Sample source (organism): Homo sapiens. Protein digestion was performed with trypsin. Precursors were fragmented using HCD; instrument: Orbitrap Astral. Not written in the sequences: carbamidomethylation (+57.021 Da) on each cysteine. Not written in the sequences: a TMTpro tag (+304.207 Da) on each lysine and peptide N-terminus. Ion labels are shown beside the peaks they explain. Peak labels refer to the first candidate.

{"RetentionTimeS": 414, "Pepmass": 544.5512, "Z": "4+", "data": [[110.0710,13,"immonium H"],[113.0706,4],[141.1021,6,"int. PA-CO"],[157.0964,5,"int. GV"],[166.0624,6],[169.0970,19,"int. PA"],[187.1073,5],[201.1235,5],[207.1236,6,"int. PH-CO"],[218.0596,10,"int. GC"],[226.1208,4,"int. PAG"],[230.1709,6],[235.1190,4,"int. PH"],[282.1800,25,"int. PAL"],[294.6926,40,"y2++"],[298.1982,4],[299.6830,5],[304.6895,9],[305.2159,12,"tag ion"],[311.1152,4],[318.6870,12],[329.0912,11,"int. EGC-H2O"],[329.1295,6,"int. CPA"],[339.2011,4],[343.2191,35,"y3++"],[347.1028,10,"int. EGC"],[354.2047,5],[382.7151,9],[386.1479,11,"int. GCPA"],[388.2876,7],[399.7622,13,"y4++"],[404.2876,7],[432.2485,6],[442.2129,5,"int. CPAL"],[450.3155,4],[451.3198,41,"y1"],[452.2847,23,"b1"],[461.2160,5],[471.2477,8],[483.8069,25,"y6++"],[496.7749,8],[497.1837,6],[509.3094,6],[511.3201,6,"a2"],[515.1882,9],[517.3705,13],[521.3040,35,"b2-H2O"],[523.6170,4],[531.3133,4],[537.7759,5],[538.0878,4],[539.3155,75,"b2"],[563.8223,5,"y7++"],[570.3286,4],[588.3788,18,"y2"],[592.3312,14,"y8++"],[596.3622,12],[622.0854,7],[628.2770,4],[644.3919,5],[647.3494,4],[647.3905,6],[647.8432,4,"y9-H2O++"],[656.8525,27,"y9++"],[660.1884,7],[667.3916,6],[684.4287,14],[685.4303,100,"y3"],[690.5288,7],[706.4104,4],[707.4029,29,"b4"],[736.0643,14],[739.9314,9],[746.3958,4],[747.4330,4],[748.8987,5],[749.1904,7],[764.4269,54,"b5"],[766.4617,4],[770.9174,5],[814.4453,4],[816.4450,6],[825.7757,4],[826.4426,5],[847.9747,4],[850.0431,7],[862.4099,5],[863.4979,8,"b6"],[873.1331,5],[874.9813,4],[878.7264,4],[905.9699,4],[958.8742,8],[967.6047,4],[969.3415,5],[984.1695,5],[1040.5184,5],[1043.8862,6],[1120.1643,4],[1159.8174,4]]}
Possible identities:
* FSPAGVEGCPALPHK [99%]
Mods: only the fixed ones; Calculated monoisotopic mass: 2174.1803 Da; Error: -2.1 ppm; Explained intensity: 64%; Backbone bonds with an ion: 12 of 14; Source protein: Alpha-aminoadipic semialdehyde synthase, mitochondrial (AASS, Q9UDR5); Organism: Homo sapiens; Precursor neutral mass: 2174.176 Da; Order taken from the database: P3-A4, P10-A11